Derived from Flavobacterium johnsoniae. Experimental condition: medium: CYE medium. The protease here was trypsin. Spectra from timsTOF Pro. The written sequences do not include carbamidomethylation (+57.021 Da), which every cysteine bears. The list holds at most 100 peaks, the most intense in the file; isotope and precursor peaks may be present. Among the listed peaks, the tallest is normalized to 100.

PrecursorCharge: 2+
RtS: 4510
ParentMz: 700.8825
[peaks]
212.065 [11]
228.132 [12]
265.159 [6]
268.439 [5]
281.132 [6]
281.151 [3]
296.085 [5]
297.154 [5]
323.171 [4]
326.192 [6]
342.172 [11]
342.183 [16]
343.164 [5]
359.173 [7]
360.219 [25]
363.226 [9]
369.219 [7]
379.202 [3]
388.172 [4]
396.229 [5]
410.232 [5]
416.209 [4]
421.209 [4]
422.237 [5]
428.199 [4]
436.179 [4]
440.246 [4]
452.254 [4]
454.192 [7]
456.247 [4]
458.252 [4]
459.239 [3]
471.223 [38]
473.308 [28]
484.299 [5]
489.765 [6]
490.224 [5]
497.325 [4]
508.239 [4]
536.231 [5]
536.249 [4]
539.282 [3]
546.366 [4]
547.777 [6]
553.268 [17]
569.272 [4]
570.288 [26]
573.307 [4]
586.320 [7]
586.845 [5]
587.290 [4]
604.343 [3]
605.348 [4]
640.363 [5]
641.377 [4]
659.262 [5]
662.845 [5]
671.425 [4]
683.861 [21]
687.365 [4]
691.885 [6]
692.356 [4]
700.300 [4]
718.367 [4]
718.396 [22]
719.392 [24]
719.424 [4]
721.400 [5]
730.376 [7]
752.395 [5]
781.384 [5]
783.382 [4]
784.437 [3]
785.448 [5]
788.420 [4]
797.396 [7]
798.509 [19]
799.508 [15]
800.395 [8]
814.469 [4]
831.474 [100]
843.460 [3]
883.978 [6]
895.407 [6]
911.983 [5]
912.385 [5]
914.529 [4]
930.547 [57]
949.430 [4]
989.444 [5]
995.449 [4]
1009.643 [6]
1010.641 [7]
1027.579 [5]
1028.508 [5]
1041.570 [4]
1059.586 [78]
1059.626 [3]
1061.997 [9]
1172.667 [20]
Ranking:
1. NNLEVLNMLNVK: 99%
PTMs: none; Chemical formula: C60H105N17O19S; Calculated mass: 1399.7493 Da; Error: +0.8 ppm; Explained intensity: 51%; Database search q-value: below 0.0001
Ion assignments: b2-NH3 at 212.07; b3 at 342.17; LNM internal at 359.17; y3 at 360.22; b4-NH3 at 454.19; NLEV internal at 456.25; b4 at 471.22; y4 at 473.31; b5-NH3 at 553.27; b5 at 570.29; y10(2+) at 586.85; y5 at 604.34; precursor-H2O(2+) at 691.89; precursor-NH3(2+) at 692.36; y6 at 718.40; y7 at 831.47; y8 at 930.55; y9-H2O at 1041.57; y9 at 1059.59; y10 at 1172.67